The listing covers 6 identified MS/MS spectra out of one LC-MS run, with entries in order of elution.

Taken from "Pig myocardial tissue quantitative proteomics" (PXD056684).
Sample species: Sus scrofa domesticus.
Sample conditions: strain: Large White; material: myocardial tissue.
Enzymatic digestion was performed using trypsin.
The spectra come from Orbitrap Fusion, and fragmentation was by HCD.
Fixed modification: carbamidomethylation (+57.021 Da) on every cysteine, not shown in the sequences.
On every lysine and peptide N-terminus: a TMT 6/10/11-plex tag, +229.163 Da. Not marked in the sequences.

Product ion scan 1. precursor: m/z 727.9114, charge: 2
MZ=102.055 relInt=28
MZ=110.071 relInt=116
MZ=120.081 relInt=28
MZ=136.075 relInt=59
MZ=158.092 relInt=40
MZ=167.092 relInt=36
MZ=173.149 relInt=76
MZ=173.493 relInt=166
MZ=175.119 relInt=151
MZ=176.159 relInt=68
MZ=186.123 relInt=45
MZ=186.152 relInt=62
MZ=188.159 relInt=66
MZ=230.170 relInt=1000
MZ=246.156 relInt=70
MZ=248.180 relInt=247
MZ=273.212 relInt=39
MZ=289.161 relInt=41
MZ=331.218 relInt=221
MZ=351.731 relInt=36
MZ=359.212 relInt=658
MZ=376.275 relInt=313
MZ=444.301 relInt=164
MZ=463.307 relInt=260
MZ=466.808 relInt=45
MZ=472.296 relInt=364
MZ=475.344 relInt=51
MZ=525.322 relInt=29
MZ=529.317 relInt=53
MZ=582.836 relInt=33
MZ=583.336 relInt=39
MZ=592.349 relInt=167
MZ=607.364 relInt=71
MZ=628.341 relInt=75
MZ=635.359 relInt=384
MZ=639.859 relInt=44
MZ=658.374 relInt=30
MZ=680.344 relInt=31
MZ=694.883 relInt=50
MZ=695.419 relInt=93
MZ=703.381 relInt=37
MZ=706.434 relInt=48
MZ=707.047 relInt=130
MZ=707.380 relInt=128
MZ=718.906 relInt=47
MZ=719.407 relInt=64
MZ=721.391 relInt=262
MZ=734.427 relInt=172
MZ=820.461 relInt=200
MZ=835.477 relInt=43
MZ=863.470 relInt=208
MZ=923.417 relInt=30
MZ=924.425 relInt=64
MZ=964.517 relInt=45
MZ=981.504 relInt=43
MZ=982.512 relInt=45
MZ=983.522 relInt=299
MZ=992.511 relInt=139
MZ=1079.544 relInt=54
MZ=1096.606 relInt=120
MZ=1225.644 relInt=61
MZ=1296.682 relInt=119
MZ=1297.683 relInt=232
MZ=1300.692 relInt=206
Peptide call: EIYVEESK [0.99]
Annotated peaks: 230.170: whole tag; 359.212: b_1; 635.359: b_3; 472.296: b_2; 376.275: y_1; 983.522: y_6; 721.391: y_4; 463.307: y_2; 331.218: a_1; 863.470: b_5; 820.461: y_5; 734.427: b_4; 592.349: y_3; 444.301: a_2; 992.511: b_6; 1096.606: y_7; 607.364: a_3; 719.407: precursor-18^2+i; 136.075: immonium Y; 1079.544: b_7; 706.434: a_4; 718.906: precursor-18^2; 964.517: a_6; 835.477: a_5; 703.381: y_4-18; 102.055: immonium E

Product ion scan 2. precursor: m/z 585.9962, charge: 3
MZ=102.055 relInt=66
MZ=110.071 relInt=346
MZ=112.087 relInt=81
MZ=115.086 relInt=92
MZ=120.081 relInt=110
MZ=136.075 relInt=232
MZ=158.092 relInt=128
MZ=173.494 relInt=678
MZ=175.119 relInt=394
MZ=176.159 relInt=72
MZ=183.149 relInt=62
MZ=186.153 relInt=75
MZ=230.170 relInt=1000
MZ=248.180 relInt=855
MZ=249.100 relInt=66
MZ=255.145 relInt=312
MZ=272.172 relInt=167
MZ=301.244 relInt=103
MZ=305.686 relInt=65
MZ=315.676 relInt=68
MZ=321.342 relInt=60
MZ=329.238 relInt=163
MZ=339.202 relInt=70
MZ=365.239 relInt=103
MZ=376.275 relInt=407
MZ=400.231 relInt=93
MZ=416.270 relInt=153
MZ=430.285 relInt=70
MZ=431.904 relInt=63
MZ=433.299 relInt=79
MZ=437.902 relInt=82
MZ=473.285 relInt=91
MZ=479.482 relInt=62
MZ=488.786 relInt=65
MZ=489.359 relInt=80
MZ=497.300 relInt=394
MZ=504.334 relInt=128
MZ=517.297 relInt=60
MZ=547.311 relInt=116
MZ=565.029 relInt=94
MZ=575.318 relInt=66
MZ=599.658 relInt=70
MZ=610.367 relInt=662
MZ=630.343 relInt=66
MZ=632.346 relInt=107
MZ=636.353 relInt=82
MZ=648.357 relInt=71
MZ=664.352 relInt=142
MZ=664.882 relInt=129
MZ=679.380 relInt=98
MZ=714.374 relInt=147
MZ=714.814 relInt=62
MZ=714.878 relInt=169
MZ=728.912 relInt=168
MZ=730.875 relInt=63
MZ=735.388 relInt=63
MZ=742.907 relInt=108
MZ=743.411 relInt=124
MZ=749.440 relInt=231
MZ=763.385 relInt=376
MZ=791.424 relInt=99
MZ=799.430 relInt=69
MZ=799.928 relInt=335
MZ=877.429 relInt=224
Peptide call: VSMTDNIRPLQPR [0.99]
Annotated peaks: 230.170: whole tag; 610.367: y_5; 497.300: y_8^2; 175.119: y_1; 763.385: b_5; 255.145: y_2-17; 749.440: y_6-17; 877.429: b_6; 714.878: y_12^2+i; 272.172: y_2; 329.238: b_1; 416.270: b_2; 714.374: y_12^2; 158.092: y_1-17; 743.411: b_11^2+i; 547.311: b_3; 742.907: b_11^2; 301.244: a_1; 400.231: y_3; 112.087: immonium R-17; 648.357: b_4; 339.202: int PLQ; 630.343: b_4-18; 305.686: y_5^2; 488.786: y_8-17^2; 735.388: a_5

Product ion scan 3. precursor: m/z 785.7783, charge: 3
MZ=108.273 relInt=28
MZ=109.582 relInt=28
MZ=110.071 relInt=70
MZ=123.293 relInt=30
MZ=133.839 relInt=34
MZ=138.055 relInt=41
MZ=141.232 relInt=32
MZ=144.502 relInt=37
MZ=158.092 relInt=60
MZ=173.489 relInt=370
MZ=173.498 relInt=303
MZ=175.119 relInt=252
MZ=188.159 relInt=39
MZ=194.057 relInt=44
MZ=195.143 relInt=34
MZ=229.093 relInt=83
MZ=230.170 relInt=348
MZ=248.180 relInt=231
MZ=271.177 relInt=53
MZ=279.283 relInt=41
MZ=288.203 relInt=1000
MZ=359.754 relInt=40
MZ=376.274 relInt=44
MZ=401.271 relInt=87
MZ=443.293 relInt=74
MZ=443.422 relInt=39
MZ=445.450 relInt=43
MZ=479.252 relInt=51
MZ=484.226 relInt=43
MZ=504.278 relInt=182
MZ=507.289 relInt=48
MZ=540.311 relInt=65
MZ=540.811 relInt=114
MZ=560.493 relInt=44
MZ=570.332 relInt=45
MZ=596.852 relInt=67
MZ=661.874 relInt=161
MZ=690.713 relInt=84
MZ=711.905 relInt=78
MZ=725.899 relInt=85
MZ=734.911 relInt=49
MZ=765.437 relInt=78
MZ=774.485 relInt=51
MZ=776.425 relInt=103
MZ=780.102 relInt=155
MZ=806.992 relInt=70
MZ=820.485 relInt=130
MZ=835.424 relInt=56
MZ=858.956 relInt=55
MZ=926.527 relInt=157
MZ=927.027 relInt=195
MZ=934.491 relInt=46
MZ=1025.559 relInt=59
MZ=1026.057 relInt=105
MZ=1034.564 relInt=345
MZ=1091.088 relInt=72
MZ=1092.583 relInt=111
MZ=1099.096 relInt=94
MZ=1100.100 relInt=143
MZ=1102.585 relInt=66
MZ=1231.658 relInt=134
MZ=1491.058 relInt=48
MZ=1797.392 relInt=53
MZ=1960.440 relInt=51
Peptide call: GRPVPSVSWSKPDTDLR [0.90]
Annotated peaks: 288.203: y_2; 230.170: whole tag; 1034.564: b_15^2; 175.119: y_1; 927.027: b_13^2+i; 504.278: y_4; 926.527: b_13^2; 780.102: precursor-17^3; 820.485: b_11^2; 1026.057: b_15-17^2; 443.293: b_2; 158.092: y_1-17; 1025.559: b_15-18^2; 858.956: y_13^2; 271.177: y_2-17

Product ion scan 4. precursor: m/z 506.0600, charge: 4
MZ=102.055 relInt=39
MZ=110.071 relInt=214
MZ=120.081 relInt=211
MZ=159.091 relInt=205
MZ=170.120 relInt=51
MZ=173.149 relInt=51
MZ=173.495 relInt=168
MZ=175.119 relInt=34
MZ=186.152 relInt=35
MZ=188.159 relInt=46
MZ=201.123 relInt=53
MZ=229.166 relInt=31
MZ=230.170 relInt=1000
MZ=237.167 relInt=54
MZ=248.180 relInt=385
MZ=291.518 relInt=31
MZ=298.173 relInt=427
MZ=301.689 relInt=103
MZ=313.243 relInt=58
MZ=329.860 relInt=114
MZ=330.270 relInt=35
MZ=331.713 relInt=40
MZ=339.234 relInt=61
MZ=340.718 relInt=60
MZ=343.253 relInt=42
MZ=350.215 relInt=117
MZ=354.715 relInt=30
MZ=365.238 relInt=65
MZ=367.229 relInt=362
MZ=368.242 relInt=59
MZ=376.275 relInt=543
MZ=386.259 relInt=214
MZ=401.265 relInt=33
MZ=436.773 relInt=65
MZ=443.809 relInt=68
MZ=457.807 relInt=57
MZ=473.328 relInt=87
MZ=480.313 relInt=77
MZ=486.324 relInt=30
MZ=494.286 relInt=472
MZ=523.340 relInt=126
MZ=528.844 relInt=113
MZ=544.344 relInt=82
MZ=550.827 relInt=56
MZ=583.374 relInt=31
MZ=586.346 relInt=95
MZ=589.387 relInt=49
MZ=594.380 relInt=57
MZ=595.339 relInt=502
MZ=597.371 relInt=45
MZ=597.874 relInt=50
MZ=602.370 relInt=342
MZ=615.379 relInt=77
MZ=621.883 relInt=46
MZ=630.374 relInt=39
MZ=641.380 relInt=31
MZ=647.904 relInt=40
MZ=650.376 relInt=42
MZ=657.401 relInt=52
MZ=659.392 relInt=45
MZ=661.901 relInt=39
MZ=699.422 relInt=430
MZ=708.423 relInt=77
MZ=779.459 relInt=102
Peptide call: HIDIAWKPPEK [0.99]
Annotated peaks: 230.170: whole tag; 376.275: y_1; 595.339: b_3; 699.422: y_4; 298.173: b_3^2; 367.229: b_1; 602.370: y_3; 110.071: immonium H; 159.091: immonium W; 350.215: y_4^2; 528.844: y_5^2; 301.689: y_3^2; 779.459: b_5; 544.344: int WK; 708.423: b_4; 615.379: int AWK; 480.313: b_2; 339.234: a_1; 657.401: y_7^2; 621.883: y_6^2; 661.901: b_7^2; 102.055: immonium E; 354.715: b_4^2

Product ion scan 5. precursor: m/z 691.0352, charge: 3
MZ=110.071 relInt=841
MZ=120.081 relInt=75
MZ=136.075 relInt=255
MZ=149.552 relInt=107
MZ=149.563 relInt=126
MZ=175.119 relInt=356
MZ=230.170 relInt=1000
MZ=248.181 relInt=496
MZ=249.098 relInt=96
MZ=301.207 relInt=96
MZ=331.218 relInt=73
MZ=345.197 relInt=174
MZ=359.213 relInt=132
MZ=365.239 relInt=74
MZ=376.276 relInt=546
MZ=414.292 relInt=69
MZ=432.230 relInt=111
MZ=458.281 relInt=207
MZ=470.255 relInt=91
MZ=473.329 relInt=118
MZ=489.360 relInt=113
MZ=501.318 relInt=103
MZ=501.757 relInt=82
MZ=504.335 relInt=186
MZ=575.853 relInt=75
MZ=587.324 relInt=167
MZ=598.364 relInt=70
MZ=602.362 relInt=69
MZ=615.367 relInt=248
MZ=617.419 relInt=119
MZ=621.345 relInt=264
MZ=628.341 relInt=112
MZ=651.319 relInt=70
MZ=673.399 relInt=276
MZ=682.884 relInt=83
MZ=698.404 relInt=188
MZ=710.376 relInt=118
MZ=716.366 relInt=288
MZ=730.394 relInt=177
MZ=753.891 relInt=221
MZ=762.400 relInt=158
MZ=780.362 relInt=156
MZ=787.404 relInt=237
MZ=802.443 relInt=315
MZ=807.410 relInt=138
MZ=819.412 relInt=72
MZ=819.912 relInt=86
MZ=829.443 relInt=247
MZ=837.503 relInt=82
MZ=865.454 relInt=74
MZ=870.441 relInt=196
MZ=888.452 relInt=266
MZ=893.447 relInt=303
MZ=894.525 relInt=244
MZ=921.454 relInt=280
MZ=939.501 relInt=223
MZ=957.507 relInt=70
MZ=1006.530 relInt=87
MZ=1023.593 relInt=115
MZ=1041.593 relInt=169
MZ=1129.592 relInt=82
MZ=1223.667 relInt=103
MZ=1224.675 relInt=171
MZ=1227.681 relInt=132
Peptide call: ALSNM[Oxidation]MHFGGYIQK [0.95]
Annotated peaks: 230.170: whole tag; 110.071: immonium H; 376.276: y_1; 893.447: b_6; 136.075: immonium Y; 615.367: b_4; 829.443: b_6-64; 894.525: y_6; 698.404: b_5-64; 504.335: y_2; 1041.593: y_7; 762.400: b_5; 617.419: y_3; 473.329: a_3; 301.207: b_1; 837.503: y_5; 120.081: immonium F; 865.454: a_6; 414.292: b_2
Probable co-eluting peptide: EYEELIK (2+, m/z 691.40): 489.360: y_2; 651.319: b_3; 780.362: b_4; 1006.530: b_6; 1023.593: y_6

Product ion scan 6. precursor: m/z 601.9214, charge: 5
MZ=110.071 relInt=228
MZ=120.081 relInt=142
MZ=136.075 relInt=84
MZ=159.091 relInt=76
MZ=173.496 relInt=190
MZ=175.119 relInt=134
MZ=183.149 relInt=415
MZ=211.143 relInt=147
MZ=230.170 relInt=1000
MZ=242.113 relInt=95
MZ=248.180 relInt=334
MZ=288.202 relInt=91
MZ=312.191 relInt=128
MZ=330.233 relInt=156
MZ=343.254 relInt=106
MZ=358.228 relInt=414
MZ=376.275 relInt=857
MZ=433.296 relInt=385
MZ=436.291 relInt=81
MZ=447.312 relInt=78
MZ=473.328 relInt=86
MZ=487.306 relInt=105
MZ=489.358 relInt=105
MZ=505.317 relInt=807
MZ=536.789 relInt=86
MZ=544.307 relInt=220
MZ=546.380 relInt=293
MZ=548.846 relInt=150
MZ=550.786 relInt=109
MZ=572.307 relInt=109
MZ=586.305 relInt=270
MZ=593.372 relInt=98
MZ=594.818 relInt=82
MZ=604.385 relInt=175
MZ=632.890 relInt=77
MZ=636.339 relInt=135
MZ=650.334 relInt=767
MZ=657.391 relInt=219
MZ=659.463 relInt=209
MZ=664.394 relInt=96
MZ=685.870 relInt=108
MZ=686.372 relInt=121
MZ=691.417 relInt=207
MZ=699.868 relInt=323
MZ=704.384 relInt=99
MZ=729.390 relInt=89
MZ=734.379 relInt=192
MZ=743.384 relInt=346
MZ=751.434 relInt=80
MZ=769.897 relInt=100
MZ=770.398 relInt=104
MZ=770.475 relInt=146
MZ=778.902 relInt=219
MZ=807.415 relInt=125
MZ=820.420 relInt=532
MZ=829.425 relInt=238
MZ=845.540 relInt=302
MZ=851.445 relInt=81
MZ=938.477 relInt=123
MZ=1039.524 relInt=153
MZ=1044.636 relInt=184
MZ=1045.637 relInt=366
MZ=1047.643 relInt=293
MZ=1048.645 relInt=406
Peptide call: ETSRPNWAQVSATVPITSCSVEK [0.99]
Annotated peaks: 230.170: whole tag; 376.275: y_1; 505.317: y_2; 650.334: b_9^2; 183.149: int PI-28; 743.384: b_11^2; 699.868: b_10^2; 586.305: b_8^2; 829.425: b_13^2; 778.902: b_12^2; 691.417: y_4; 734.379: b_11-18^2; 604.385: y_3; 1039.524: y_7; 211.143: int PI; 312.191: int PIT; 938.477: y_6; 550.786: b_7^2; 487.306: y_2-18; 770.398: b_12-18^2+i; 769.897: b_12-18^2; 851.445: y_5; 159.091: immonium W